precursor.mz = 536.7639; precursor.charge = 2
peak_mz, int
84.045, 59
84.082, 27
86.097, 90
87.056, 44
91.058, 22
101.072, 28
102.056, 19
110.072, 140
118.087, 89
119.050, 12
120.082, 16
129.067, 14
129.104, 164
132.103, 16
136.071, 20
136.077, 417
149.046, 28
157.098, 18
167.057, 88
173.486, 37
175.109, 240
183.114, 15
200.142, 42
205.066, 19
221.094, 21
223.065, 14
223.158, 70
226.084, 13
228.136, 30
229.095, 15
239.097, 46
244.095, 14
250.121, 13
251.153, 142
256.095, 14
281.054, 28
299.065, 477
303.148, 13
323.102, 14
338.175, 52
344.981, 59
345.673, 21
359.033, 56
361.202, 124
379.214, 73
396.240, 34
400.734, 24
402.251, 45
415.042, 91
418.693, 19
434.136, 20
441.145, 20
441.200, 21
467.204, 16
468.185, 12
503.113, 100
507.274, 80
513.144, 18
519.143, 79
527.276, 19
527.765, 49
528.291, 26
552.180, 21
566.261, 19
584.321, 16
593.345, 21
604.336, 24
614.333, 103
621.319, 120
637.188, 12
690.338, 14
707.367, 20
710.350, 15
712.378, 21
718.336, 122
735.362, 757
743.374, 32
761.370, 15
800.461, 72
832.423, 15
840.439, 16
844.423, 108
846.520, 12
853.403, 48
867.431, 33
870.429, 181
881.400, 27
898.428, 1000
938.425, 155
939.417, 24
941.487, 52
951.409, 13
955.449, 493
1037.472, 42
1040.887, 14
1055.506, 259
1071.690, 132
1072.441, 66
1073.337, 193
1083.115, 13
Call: HLQQNNYGV [near certain, 99%]
PTMs: none; Molecular formula: C46H69N15O15; Calculated monoisotopic mass: 1071.5098 Da; Mass error: +3.3 ppm; Share of listed intensity explained: 59%; Bonds covered: 7 of 8
Interpreted peaks: 118.087: y1 | 175.109: y2 | 338.175: y3 | 566.261: y5 | 251.153: b2 | 379.214: b3 | 507.274: b4 | 621.319: b5 | 735.362: b6 | 898.428: b7 | 955.449: b8 | 157.098: y2-H2O | 361.202: b3-H2O | 718.336: b6-NH3 | 881.400: b7-NH3 | 441.200: b7-NH3 2+ | 938.425: b8-NH3 | 223.158: a2 | 707.367: a6 | 870.429: a7 | 527.765: prec-H2O 2+ | 221.094: YG internal | 229.095: NN internal | 84.045: Q-NH3 immonium | 86.097: L/I immonium | 87.056: N immonium | 101.072: Q immonium | 110.072: H immonium | 136.077: Y immonium

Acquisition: Species of origin: Homo sapiens. Conditions of this sample: run type: fraction series; strain: SK-N-MC expressing HLA-A*02:01; material: cells; health: Ewing sarcoma; treatment: untreated; extract: HLA class I peptides (bb7.2 immunoprecipitation); fraction: 2. Digestion: none; peptides measured without protease treatment. The experiment used Orbitrap Fusion as its mass spectrometer.